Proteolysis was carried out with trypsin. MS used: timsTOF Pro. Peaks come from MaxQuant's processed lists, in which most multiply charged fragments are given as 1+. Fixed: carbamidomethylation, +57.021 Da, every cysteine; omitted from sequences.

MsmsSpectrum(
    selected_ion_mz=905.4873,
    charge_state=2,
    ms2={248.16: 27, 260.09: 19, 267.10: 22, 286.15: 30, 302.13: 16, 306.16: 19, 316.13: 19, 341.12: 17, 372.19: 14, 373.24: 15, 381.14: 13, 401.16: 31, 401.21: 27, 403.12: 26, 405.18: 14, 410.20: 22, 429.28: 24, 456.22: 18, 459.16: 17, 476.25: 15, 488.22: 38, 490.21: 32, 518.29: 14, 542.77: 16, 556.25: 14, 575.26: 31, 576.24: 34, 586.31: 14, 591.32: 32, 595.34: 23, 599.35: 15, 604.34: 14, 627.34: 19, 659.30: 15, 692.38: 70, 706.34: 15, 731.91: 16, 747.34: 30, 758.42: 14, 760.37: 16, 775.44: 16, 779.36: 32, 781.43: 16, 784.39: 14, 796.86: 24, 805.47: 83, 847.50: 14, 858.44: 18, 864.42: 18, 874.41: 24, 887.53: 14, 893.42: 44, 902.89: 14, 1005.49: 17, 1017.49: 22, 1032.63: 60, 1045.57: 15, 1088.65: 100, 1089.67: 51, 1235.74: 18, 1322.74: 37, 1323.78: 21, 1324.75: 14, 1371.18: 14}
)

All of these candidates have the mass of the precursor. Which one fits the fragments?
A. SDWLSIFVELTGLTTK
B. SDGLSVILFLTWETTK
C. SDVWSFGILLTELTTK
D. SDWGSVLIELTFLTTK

C. b and y ions that find a matching peak: 1 for A, 2 for B, 10 for C and 2 for D.

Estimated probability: 0.99
Interpreted peaks: y10 at 1088.65; y7 at 805.47; y6 at 692.38; b4 at 488.22; y12 at 1322.74; y5 at 591.32; y2 at 248.16; b8-18 at 874.41; y11 at 1235.74; b9 at 1005.49; b3 at 302.13